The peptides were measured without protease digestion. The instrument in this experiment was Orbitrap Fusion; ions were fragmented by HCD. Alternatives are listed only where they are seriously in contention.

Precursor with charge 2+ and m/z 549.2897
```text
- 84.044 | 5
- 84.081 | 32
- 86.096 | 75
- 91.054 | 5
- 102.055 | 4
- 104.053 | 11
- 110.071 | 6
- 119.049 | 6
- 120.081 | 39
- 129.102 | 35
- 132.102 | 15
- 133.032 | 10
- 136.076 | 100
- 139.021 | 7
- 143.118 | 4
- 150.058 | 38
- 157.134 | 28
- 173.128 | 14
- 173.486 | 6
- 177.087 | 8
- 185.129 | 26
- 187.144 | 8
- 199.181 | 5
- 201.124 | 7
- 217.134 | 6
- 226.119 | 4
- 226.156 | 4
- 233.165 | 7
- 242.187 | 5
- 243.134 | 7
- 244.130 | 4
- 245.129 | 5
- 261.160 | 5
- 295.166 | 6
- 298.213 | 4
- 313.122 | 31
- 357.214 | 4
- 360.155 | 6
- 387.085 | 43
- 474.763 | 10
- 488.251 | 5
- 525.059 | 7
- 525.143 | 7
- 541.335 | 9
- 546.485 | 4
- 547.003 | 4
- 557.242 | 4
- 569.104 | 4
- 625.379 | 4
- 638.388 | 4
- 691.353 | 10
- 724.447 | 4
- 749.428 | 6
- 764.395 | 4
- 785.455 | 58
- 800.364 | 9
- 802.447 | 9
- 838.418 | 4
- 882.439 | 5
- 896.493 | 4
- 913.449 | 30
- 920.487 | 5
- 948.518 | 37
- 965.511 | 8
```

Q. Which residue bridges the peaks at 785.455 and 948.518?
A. gap=163.063; residue=tyrosine (Y); residue mass=163.063

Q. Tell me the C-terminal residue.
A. Methionine, written M.

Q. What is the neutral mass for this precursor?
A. The expression (m/z − 1.00728) × 2 evaluates to 1096.565 Da.

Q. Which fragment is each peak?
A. 150.058 (y1), 313.122 (y2), 557.242 (y4), 800.364 (y6), 913.449 (y7), 185.129 (b2), 298.213 (b3), 541.335 (b5), 638.388 (b6), 785.455 (b7), 948.518 (b8), 474.763 (b8++), 157.134 (a2), 217.134 (internal PF-CO), 242.187 (internal LK), 244.130 (internal KD), 245.129 (internal PF), 357.214 (internal LKD), 360.155 (internal DPF), 488.251 (internal KDPF), 84.081 (immonium K-NH3), 86.096 (immonium L/I), 104.053 (immonium M), 120.081 (immonium F), 136.076 (immonium Y)

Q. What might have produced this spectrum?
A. ALLKDPFYM (confidence 99%)

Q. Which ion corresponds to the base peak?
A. Ion: immonium Y. m/z: 136.076. Corresponds to the immonium ion of tyrosine.

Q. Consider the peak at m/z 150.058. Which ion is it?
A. m/z 150.058 is assigned as y1, that is, the last residue (M), charge 1+.

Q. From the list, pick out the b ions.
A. b2, b3, b5, b6, b7 and b8.

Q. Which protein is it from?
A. NAD-dependent malic enzyme, mitochondrial (ME2, P23368), residues 211 to 219.